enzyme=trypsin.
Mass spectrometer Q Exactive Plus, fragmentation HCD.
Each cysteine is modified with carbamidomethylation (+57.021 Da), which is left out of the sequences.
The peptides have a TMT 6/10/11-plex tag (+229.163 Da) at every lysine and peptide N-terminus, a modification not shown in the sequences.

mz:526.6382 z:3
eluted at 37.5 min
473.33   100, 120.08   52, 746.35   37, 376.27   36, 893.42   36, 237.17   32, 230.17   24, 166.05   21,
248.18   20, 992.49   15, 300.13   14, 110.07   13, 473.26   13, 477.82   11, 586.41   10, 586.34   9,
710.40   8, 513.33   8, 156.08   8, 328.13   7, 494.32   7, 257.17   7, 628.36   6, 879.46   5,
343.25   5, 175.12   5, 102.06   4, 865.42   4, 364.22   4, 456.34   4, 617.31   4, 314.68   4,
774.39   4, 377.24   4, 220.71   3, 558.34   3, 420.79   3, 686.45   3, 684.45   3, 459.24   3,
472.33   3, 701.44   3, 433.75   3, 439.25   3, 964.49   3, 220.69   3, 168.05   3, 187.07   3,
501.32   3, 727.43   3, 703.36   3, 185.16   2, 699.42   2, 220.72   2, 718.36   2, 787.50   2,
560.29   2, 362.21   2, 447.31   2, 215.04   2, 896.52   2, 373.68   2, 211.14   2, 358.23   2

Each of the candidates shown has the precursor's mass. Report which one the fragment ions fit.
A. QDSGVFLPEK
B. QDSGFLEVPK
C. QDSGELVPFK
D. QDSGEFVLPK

It is D, QDSGEFVLPK. The b and y ions that match come to 5 for A, 8 for B, 6 for C and 11 for D.

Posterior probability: 99%
Peak identities: 102.06 Imm-E; 120.08 Imm-F; 187.07 int GE; 211.14 int LP; 230.17 cleaved tag; 237.17 y2 2+; 358.23 b1; 376.27 y1; 473.26 b2; 473.33 y2; 560.29 b3; 586.41 y3; 617.31 b4; 718.36 a5; 746.35 b5; 865.42 a6; 893.42 b6; 964.49 a7; 992.49 b7